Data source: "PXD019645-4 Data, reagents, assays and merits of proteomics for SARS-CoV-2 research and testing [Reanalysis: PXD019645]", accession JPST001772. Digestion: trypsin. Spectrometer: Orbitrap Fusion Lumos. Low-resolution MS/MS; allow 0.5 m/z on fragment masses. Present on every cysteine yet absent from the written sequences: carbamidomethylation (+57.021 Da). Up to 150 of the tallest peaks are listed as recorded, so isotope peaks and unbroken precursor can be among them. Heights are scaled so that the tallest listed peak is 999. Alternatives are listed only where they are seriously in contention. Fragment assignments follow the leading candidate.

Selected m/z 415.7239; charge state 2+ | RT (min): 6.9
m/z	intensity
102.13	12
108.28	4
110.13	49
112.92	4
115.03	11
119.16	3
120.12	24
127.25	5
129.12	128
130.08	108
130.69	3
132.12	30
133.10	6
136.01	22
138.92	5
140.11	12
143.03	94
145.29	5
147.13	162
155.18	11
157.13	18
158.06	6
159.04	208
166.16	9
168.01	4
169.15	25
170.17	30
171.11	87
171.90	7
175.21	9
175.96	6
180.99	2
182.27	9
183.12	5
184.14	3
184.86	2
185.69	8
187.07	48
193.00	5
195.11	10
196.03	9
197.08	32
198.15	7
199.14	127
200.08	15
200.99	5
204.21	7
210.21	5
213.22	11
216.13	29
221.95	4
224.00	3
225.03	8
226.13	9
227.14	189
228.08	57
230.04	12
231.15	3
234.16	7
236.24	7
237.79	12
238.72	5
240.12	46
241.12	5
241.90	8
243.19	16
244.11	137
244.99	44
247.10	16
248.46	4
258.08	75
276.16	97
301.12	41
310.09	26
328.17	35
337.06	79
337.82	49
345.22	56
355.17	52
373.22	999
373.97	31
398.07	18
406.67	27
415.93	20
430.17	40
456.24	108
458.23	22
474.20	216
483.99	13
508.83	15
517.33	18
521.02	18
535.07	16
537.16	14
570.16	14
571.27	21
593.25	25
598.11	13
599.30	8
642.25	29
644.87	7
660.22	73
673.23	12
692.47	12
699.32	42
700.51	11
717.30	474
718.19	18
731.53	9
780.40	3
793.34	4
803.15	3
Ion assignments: [(147.13, "y1"), (276.16, "y2"), (373.22, "y3"), (474.20, "y4"), (717.30, "y6"), (171.11, "b2"), (458.23, "b4"), (129.12, "y1-18"), (258.08, "y2-18"), (355.17, "y3-18"), (456.24, "y4-18"), (642.25, "y5-18"), (699.32, "y6-18"), (143.03, "a2"), (406.67, "precursor-18(2+)"), (159.04, "Imm-W"), (700.51, "y6-18 iso1"), (718.19, "y6 iso1")]
Candidate sequences:
1. IGWTPEK, probability 99%
Chemical formula: C39H59N9O11
Calculated monoisotopic mass: 829.4334 Da
Precursor mass error: -0.2 ppm